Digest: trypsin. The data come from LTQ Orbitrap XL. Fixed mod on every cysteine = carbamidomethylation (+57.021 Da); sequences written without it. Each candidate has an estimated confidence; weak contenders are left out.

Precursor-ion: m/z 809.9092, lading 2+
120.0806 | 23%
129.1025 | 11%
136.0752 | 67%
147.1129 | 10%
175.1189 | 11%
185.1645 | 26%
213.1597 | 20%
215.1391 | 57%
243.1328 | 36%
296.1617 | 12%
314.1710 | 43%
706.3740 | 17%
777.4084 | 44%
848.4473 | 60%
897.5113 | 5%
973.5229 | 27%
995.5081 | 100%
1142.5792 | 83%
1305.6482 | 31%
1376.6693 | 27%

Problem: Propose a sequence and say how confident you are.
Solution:
- EIAYFFAATEVTTR | 99%

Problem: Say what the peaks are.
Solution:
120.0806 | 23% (immonium F)
129.1025 | 11% (?)
136.0752 | 67% (immonium Y)
147.1129 | 10% (?)
175.1189 | 11% (y1)
185.1645 | 26% (?)
213.1597 | 20% (?)
215.1391 | 57% (a2)
243.1328 | 36% (b2)
296.1617 | 12% (b3-H2O)
314.1710 | 43% (b3)
706.3740 | 17% (y6)
777.4084 | 44% (y7)
848.4473 | 60% (y8)
897.5113 | 5% (?)
973.5229 | 27% (?)
995.5081 | 100% (y9)
1142.5792 | 83% (y10)
1305.6482 | 31% (y11)
1376.6693 | 27% (y12)

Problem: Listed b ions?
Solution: b2 and b3.

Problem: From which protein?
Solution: Nucleoside diphosphate kinase (ndk, Q88PK1), residues 128 to 141.

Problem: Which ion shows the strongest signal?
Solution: m/z 995.5081 is assigned as y9, that is, the last 9 residues (FAATEVTTR), charge 1+.